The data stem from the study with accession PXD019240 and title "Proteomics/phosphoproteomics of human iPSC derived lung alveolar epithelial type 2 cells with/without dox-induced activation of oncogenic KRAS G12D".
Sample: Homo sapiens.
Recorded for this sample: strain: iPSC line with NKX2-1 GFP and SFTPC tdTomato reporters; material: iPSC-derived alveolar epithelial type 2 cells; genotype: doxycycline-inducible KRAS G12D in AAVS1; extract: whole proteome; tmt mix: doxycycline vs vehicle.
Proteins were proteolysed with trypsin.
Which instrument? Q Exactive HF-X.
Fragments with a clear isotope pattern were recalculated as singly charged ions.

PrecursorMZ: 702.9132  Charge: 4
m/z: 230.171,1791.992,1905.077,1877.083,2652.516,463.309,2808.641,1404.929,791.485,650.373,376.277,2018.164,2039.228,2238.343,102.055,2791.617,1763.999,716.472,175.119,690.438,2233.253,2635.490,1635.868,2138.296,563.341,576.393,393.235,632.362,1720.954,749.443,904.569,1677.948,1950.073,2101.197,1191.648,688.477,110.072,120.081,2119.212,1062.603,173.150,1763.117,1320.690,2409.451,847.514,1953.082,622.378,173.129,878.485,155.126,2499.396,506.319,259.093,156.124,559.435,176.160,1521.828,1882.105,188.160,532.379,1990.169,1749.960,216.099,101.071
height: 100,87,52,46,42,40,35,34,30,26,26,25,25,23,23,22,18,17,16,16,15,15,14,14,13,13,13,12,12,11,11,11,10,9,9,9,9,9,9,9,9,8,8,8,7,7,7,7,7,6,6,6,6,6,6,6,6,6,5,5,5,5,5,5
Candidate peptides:
1) (+229.16)-K(+229.16)EMTNEEK(+229.16)NIITNLSK(+229.16) | 99%
Error: -0.0 ppm; Intensity explained: 59%; Bond coverage: 13 of 15; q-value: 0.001; Source protein: DNA topoisomerase 1 (TOP1, P11387); Position in protein: 284-299; Organism: Homo sapiens; Neutral mass: 2807.624 Da; Residues the ladder does not order: K1-E2, T4-N5
Peak identities: 102.055 is imm(E); 230.171 is tag ion; 376.277 is y1; 463.309 is y2; 559.435 is a1; 576.393 is y3; 688.477 is a2; 690.438 is y4; 716.472 is b2; 791.485 is y5; 847.514 is b3; 904.569 is y6; 1062.603 is b5; 1191.648 is b6; 1320.690 is b7; 1677.948 is b8; 1763.999 is a9; 1791.992 is b9; 1877.083 is a10; 1905.077 is b10; 1990.169 is a11; 2018.164 is b11; 2101.197 is b12-18; 2119.212 is b12; 2233.253 is b13; 2808.641 is precursor